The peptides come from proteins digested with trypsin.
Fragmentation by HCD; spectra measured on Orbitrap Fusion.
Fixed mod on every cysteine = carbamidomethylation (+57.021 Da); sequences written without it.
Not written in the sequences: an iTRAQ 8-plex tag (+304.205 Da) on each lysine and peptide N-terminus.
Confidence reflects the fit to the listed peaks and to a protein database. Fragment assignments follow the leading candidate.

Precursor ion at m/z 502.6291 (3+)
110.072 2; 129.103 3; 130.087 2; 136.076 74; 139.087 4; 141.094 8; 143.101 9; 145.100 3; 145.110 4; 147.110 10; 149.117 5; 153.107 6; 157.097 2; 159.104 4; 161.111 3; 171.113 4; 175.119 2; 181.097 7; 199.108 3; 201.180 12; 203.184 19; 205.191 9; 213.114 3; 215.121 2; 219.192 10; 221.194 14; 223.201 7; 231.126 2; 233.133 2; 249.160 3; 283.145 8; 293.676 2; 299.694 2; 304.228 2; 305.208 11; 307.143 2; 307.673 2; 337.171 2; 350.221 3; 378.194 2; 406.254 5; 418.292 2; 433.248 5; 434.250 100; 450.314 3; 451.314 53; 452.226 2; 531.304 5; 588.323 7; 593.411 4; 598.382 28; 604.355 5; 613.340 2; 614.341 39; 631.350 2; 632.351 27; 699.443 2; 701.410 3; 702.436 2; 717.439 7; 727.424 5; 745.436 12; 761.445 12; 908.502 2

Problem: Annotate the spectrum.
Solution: 136.076 Imm-Y; 171.113 internal PT-CO; 181.097 internal PT-H2O; 199.108 internal PT; 299.694 y_2++; 406.254 a_1; 434.250 b_1; 451.314 y_1; 531.304 b_2; 598.382 y_2; 604.355 a_3; 614.341 b_3-H2O; 632.351 b_3; 717.439 a_4; 727.424 b_4-H2O; 745.436 b_4; 761.445 y_3; 908.502 b_5

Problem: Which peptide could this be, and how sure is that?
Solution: EPTIYFK
Posterior probability: 0.99
Other candidates: none found